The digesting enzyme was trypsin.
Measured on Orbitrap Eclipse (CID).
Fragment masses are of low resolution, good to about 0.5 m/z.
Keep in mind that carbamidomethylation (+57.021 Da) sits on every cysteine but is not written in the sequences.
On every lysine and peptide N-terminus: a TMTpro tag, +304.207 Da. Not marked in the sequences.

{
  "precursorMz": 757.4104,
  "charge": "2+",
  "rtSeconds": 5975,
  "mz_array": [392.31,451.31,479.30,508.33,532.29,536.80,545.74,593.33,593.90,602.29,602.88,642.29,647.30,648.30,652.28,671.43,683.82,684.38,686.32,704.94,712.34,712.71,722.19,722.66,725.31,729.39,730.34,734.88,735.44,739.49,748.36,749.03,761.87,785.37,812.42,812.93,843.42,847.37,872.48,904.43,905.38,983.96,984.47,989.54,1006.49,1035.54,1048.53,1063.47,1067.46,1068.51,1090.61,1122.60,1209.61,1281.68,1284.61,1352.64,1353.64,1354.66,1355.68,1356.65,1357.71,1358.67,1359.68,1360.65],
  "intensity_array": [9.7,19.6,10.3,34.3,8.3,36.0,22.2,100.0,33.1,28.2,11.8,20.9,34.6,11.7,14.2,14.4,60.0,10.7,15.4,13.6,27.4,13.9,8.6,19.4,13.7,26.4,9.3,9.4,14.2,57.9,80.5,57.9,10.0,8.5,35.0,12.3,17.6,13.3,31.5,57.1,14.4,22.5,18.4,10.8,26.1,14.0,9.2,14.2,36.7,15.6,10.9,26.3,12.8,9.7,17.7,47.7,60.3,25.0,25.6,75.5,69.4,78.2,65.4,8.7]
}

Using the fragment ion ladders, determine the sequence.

The precursor appears at m/z 757.4104 with charge 2+; its neutral mass is 1512.806 Da.

Reading from the C-terminal end, the y series starts at water plus a proton (19.018):
y2 508.33: +489.31 = a gap that may be G + K(+304.21) (this step gives no order)
y3 671.43: +163.10 = Y
y4 785.37: +113.94 = N
y5 872.48: +87.11 = S
y6 1035.54: +163.06 = Y
y7 1122.60: +87.06 = S
From the final y ion to the full peptide (MH+): 391.21 = S with the terminal +304.21

b ladder, read from the N-terminal end, beginning with a proton (1.007):
b1 392.31: +391.30 = S with the terminal +304.21
b2 479.30: +86.99 = S
b3 642.29: +162.99 = Y
b4 729.39: +87.10 = S
b5 843.42: +114.03 = N
b6 1006.49: +163.07 = Y
b7 1063.47: +56.98 = G
MH+ - H2O - last b ion: 432.33 = K(+304.21)

The matching peptide is SSYSNYGK; 1512.807 Da is its calculated mass.

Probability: 0.99
Peak assignments: 748.36 -> prec-H2O(2+), 508.33 -> y2, 872.48 -> y5, 729.39 -> b4, 1122.60 -> y7, 1006.49 -> b6, 642.29 -> b3, 451.31 -> y1 or a2, 843.42 -> b5, 671.43 -> y3, 1063.47 -> b7, 1035.54 -> y6, 989.54 -> b6-NH3, 479.30 -> b2, 392.31 -> b1, 730.34 -> b4 iso1, 785.37 -> y4